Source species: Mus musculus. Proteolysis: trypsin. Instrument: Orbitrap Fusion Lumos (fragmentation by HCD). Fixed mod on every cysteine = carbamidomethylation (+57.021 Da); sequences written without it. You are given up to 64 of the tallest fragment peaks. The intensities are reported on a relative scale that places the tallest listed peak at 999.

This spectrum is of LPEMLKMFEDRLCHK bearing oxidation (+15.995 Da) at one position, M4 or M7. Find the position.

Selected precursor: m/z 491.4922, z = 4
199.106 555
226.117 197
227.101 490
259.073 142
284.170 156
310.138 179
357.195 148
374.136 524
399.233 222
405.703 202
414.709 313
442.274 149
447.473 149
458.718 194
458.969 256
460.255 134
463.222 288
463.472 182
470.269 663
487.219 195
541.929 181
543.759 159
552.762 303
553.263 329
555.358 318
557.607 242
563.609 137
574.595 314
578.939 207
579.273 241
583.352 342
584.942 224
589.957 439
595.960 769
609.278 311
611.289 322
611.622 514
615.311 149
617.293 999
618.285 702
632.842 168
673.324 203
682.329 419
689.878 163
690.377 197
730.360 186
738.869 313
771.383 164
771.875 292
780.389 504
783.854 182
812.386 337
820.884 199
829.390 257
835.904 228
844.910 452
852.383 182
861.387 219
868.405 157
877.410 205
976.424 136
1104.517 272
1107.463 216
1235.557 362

The position is M4, as in LPEM(+15.99)LKMFEDRLCHK. y9(2+) at 618.285, y10(2+) at 682.329 and y9 at 1235.557: consistent with M4, not with M7.

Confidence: confident, 99%
Ions assigned:
284.170,y2
357.195,y5(2+)
374.136,internal-PEM(+15.99)
405.703,y6-H2O(2+)
414.709,y6(2+)
463.222,y14(4+)
463.472,y14(4+) M+1
487.219,b4
541.929,y12(3+)
543.759,y8-H2O(2+)
552.762,y8(2+)
553.263,y8(2+) M+1
584.942,y13(3+)
609.278,y9-H2O(2+)
615.311,internal-PEM(+15.99)LK
617.293,y14(3+)
618.285,y9(2+)
673.324,y10-H2O(2+)
682.329,y10(2+)
730.360,y11-NH3(2+)
738.869,y11(2+)
780.389,y12-CH4SO(2+)
812.386,y12(2+)
1104.517,y8
1235.557,y9